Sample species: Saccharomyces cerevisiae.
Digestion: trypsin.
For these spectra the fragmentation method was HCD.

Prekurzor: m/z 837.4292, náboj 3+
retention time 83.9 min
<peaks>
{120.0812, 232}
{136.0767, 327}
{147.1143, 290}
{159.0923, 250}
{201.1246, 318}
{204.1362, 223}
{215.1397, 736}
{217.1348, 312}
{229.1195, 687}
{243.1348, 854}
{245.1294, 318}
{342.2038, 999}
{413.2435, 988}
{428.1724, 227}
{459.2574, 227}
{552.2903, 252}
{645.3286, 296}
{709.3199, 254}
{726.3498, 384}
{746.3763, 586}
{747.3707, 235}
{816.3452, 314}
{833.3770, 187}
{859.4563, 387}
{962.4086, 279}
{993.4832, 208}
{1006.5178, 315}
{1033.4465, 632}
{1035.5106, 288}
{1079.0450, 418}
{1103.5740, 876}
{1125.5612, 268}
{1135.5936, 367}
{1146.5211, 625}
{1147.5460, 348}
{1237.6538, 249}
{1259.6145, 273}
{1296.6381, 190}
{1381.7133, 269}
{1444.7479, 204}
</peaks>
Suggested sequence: DLIAIPNSELNALLAEQQDEEGK [90%]
Formula: C107H176N28O41 | Monoisotopic mass: 2509.2548 Da | Explained intensity: 37% | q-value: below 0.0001 | Organism: Saccharomyces cerevisiae | Measured neutral mass: 2509.266 Da
Fragment annotation:
| m/z | ion |
|---|---|
| 147.1143 | y1+ |
| 201.1246 | a2+ |
| 204.1362 | y2+ |
| 229.1195 | b2+ |
| 342.2038 | b3+ |
| 413.2435 | b4+ |
| 816.3452 | y7-NH3+ |
| 833.3770 | y7+ |
| 962.4086 | y8+ |
| 1033.4465 | y9+ |
| 1146.5211 | y10+ |
| 1259.6145 | y11+ |